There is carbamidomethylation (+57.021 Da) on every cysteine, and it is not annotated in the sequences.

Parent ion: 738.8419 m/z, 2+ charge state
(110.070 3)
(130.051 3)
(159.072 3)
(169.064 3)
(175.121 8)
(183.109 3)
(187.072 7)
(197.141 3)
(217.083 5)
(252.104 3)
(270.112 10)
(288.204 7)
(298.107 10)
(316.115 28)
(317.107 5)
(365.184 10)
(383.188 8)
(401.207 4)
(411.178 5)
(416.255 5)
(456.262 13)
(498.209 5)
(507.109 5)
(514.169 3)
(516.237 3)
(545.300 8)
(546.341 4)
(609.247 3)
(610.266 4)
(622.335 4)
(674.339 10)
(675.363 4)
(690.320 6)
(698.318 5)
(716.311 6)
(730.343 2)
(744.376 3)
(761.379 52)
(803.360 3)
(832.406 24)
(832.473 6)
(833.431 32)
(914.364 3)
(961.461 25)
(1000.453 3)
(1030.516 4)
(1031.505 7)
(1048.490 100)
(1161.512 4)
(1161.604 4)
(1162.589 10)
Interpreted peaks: 175.121 is y1 +R, 288.204 is y2 +I, 416.255 is y3 +Q, 545.300 is y4 +E, 674.339 is y5 +E, 761.379 is y6 +S, 832.406 is y7 +A, 961.461 is y8 +E, 1048.490 is y9 +S, 187.072 is b2 +EG, 316.115 is b3 +E, 516.237 is b5 +IS, 716.311 is b7 +EA, 169.064 is b2-H2O, 298.107 is b3-H2O, 914.364 is b9-H2O, 730.343 is prec-NH3++, 217.083 is int(SE), 401.207 is int(ISEA)
Likeliest peptide: EGEISEASEEQIR (99%)
Formula: C59H97N17O27
Precursor error: -3.2 ppm
Explained intensity: 62%
Neutral mass: 1475.669 Da

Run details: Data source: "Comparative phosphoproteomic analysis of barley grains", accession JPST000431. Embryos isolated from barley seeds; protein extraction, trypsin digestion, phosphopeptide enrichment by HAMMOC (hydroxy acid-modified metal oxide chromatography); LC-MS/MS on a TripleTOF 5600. Conditions of this sample: organism: Hordeum vulgare; material: seed embryo; extract: phosphopeptide enrichment (HAMMOC). Digestion was done with trypsin. Which instrument? TripleTOF 5600.